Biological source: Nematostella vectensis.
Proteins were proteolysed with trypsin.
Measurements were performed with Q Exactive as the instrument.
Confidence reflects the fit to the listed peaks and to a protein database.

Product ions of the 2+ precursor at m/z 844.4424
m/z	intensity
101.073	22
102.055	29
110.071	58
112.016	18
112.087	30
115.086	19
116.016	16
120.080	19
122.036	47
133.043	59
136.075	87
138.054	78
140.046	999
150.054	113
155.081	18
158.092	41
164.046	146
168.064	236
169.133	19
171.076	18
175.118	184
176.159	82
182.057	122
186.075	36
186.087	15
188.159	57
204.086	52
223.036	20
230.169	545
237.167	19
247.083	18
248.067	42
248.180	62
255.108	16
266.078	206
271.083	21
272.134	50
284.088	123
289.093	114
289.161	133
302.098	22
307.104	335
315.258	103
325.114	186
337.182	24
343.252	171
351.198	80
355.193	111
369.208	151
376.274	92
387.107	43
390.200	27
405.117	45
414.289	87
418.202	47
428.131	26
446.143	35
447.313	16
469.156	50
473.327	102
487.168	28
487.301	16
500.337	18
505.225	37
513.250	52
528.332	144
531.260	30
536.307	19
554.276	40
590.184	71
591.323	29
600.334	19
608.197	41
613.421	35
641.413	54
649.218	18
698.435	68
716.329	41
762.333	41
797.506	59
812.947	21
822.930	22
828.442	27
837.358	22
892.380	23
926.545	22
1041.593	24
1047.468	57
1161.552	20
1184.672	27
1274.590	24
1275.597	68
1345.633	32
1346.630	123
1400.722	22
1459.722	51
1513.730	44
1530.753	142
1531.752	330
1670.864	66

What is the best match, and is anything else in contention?
(+229.16)-LANIGVENTEENR, very strong, 99%

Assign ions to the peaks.
230.169	tag ion
175.118	y1
343.252	b1
528.332	b3
289.161	y2
315.258	a1
414.289	b2
698.435	b5
797.506	b6
1047.468	y9
641.413	b4
272.134	y2-NH3
418.202	y3
158.092	y1-NH3
762.333	y6
613.421	a4
1345.633	y12
112.087	imm(R-NH3)
102.055	imm(E)
1274.590	y11
926.545	b7
500.337	a3

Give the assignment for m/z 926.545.
The signal at m/z 926.545 corresponds to b7, namely the first 7 residues (LANIGVE), charge 1+.

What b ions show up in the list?
b1, b2, b3, b4, b5, b6 and b7.

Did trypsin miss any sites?
No missed cleavages.